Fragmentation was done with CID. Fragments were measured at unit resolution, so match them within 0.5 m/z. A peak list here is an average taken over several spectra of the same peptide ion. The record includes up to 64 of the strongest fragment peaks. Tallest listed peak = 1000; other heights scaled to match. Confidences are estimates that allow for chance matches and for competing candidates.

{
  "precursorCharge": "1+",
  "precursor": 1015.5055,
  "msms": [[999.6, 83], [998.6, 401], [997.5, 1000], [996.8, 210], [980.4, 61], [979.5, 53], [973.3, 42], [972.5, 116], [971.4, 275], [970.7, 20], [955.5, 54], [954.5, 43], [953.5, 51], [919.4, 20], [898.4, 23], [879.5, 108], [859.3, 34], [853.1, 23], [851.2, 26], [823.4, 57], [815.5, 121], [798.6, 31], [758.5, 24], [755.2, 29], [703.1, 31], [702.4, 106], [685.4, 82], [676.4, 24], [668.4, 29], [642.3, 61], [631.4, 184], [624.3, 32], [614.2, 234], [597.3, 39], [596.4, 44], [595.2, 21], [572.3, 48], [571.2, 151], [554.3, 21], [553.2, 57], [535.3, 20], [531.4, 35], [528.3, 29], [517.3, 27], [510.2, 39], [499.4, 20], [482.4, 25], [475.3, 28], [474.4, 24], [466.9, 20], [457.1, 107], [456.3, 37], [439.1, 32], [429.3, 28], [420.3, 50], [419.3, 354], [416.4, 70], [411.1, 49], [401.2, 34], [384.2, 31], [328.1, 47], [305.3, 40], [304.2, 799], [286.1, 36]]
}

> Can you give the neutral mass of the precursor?
The expression (m/z − 1.00728) × 1 evaluates to 1014.498 Da.

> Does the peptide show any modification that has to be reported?
No modification to report.

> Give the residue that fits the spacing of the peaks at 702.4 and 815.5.
The separation is 113.1, consistent with leucine or isoleucine (L/I) at residue mass 113.1.

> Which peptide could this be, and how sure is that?
  VTIAPDDER (99%)

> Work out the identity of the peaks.
y2 at 304.2; y3 at 419.3; y3 13C at 420.3; y5 at 631.4; y6-17 at 685.4; y6 at 702.4; y7 at 815.5; precursor-18 at 997.5

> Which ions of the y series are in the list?
y2, y3, y5, y6 and y7.

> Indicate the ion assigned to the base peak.
Peak m/z 997.5 -> precursor-18: the whole peptide after loss of water.

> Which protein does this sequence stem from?
tRNA-modifying protein YgfZ (ygfZ, P0ADE8), residues 107 to 115.